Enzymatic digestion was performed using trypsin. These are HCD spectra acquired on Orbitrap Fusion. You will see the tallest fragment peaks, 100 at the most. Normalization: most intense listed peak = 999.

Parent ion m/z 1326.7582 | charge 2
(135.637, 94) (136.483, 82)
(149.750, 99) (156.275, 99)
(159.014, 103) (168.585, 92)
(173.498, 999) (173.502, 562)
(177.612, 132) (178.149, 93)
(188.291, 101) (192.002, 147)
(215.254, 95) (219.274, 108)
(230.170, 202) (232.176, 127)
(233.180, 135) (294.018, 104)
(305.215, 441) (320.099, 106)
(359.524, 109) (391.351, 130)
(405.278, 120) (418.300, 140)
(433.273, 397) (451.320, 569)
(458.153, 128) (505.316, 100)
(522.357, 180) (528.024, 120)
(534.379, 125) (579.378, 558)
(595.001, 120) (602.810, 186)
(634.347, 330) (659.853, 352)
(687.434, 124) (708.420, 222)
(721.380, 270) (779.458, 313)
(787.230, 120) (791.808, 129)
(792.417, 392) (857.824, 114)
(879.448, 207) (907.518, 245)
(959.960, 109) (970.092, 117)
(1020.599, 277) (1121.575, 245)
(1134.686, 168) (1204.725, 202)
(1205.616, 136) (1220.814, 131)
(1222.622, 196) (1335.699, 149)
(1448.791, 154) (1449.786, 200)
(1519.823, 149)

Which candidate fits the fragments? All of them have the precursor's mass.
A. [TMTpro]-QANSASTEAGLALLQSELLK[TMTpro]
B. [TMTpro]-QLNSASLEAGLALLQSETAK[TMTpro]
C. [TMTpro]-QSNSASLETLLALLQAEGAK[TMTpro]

(C)

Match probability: 0.99
Peak annotations: {"tag ion": 305.215, "a1": 405.278, "b1": 433.273, "y1": 451.320, "y2": 522.357, "y3": 579.378, "b3": 634.347, "y4": 708.420, "b4": 721.380, "y5": 779.458, "b5": 792.417, "b6": 879.448, "y6": 907.518, "y7": 1020.599, "b8": 1121.575, "y9": 1204.725, "b9": 1222.622, "b10": 1335.699, "b11": 1448.791, "b11 M+1": 1449.786, "b12": 1519.823}